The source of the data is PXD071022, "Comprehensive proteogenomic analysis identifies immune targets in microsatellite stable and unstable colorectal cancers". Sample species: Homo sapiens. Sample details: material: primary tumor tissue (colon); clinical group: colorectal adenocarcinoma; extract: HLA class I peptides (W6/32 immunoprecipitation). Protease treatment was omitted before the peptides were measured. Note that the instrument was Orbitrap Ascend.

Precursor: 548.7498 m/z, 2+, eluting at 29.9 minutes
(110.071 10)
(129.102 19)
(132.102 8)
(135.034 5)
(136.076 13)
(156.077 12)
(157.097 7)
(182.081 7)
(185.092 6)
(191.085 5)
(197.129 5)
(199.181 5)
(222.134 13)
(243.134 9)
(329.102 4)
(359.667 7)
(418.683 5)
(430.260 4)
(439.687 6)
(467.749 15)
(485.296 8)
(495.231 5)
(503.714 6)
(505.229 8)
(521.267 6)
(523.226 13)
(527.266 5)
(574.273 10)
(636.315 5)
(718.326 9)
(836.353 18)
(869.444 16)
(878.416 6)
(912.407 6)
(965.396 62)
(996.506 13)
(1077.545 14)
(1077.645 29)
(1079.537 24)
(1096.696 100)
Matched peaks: y(1) (132.10) | y(5) (574.27) | y(8) (912.41) | y(9) 2+ (505.23) | b(2) (185.09) | b(5) (523.23) | b(8) (836.35) | b(8) 2+ (418.68) | b(9) (965.40) | y(2)-H2O (243.13) | a(2) (157.10) | a(5) (495.23) | immonium H (110.07)
Suggested sequence: SPNSHPSEEL (almost certain)
Formula: C45H69N13O19; Error: +1.6 ppm; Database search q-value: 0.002; From protein: Serine/threonine-protein phosphatase 1 regulatory subunit 10 (PPP1R10, Q96QC0); Location: 591-600; Residues the ladder does not order: N3-H5, P6-E8